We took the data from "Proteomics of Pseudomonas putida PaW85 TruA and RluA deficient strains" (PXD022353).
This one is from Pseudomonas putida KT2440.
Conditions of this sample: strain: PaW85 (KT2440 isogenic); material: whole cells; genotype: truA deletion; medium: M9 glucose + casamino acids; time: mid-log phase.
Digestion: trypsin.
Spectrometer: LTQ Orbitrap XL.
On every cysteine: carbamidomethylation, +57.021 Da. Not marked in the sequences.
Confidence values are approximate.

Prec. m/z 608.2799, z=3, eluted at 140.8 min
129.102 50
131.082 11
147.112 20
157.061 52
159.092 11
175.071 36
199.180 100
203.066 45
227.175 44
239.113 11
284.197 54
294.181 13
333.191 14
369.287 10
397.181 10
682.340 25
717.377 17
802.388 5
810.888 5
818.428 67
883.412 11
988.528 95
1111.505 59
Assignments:
y1 +K 147.112
y2 +W 333.191
y6 883.412
y8 +PM 1111.505
y13 2+ 810.888
b2 +SD 203.066
y1-H2O 129.102
a2 175.071
internal SAHT 397.181
W immonium 159.092
Interpretation: SDLSAHTPMMQQYWK (90%)
Mods: none
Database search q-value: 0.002
Protein: DNA mismatch repair protein MutS (mutS, Q88ME7)
Organism: Pseudomonas putida
Observed mass: 1821.818 Da
Stretches of unproven order: S1-D2, L3-T7, P8-M9, M10-Y13
Probably co-isolated: ILGITAEAEIGK [z=2] - b2 227.175, b3 284.197, y7 717.377, y8 818.428, y10 988.528